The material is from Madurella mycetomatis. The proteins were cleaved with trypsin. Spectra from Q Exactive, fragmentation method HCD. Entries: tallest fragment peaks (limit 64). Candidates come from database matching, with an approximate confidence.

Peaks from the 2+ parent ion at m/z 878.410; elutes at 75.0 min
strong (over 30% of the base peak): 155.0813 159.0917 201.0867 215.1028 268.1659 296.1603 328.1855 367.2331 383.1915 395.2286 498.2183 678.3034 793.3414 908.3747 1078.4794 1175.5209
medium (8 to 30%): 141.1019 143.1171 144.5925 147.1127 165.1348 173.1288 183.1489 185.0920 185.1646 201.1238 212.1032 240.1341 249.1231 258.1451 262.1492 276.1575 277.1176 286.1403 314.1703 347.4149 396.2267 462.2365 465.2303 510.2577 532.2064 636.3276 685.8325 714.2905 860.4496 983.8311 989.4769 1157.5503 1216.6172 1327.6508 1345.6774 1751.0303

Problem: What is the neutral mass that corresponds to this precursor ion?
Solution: Subtract 1.00728 from the m/z and multiply the result by 2: 1754.805 Da.

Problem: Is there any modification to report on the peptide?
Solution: Yes. On the peptide: cyclisation to pyroglutamate on the N-terminus.

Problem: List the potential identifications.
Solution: [Gln->pyro-Glu]-QAIVDAPGLDDSEWEK (confidence 0.99)

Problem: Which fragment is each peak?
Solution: {"1175.5209": "y10+", "296.1603": "b3+", "268.1659": "a3+", "383.1915": "internal VDAP", "328.1855": "internal IVD", "367.2331": "a4+", "498.2183": "internal PGLDD", "159.0917": "immonium W", "395.2286": "b4+", "215.1028": "internal VD", "155.0813": "a2+", "908.3747": "y7+", "678.3034": "y5+", "793.3414": "y6+", "1078.4794": "y9+", "510.2577": "b5+", "258.1451": "y2-H2O+", "462.2365": "y3+", "286.1403": "internal VDA", "276.1575": "y2+", "532.2064": "internal SEWE", "147.1127": "y1+"}

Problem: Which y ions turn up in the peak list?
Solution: y1, y2, y3, y5, y6, y7, y9 and y10.

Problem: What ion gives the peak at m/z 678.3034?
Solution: m/z 678.3034 corresponds to y5+, i.e. the last 5 residues (SEWEK), charge 1+.

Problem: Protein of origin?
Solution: Fatty acid synthase subunit beta (MMYC01_208574, A0A175W241), residues 831 to 846.